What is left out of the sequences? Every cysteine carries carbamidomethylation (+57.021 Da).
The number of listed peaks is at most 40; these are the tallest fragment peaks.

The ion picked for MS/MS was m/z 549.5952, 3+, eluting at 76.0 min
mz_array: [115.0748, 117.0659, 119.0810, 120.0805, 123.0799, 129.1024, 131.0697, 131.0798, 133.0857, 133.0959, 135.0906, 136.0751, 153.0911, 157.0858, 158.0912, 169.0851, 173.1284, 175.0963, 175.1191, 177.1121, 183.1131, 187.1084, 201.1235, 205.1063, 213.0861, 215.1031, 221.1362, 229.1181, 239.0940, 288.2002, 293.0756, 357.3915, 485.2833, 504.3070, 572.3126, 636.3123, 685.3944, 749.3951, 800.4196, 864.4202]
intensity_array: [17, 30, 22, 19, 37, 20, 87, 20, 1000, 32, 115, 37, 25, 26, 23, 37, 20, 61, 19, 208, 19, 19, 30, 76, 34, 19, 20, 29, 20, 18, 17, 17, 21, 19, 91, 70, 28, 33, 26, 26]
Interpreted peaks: 158.0912 = y1-NH3, 175.1191 = y1, 201.1235 = a2, 229.1181 = b2, 288.2002 = y2, 485.2833 = y4-CH4SO, 572.3126 = y5-CH4SO, 636.3123 = y5, 685.3944 = y6-CH4SO, 749.3951 = y6, 800.4196 = y7-CH4SO, 864.4202 = y7
Candidate peptides: {"IDVDENPDLSNM[Oxidation]LR": 0.90}
Elemental formula: C67H111N19O27S; Calculated mass: 1645.7618 Da; Share of listed intensity explained: 17%; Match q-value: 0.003; Taxon: Chlamydomonas reinhardtii

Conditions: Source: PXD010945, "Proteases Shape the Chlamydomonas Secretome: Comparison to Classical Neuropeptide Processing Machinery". Organism(s): Chlamydomonas reinhardtii. Experimental condition: material: soluble secretome of mating gametes; extract: SDS-PAGE gel slice, tryptic digest. The proteins had been digested by trypsin. MS/MS acquired on Orbitrap Fusion.